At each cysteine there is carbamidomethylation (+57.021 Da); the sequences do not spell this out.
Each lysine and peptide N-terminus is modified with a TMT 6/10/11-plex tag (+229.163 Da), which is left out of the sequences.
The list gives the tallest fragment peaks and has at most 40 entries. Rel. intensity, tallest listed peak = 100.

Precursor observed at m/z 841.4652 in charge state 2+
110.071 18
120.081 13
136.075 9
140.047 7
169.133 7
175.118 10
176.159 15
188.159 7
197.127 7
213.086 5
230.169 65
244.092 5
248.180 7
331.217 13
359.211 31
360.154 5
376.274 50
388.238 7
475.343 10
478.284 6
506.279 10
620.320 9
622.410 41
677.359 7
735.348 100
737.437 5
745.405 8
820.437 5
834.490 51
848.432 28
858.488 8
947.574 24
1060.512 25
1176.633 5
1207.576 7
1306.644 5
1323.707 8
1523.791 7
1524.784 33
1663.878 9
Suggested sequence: EFNDLPDFVK - confident
Modified residues: only the fixed ones; Chemical formula: C73[13C]8H122N14[15N]2O22; Error: +1.8 ppm; Share of listed intensity explained: 75%; Protein: endopeptidase La (NEMVEDRAFT_v1g136650, A7SXE9); Residues: 795-804
Ions assigned: immonium F at 120.081; internal PD at 213.086; tag ion at 230.169; a1+ at 331.217; b1+ at 359.211; internal PDF at 360.154; y1+ at 376.274; y2+ at 475.343; a2+ at 478.284; b2+ at 506.279; b3+ at 620.320; y3+ at 622.410; b4+ at 735.348; y4+ at 737.437; a5+ at 820.437; y5+ at 834.490; b5+ at 848.432; y6+ at 947.574; b7+ at 1060.512; y8+ at 1176.633; b8+ at 1207.576; b9+ at 1306.644; y9+ at 1323.707

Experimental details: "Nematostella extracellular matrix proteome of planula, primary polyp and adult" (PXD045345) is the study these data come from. Source organism: Nematostella vectensis. Sample conditions: material: decellularized mesoglea (extracellular matrix). Proteins were subjected to digestion with trypsin. Recorded on Q Exactive.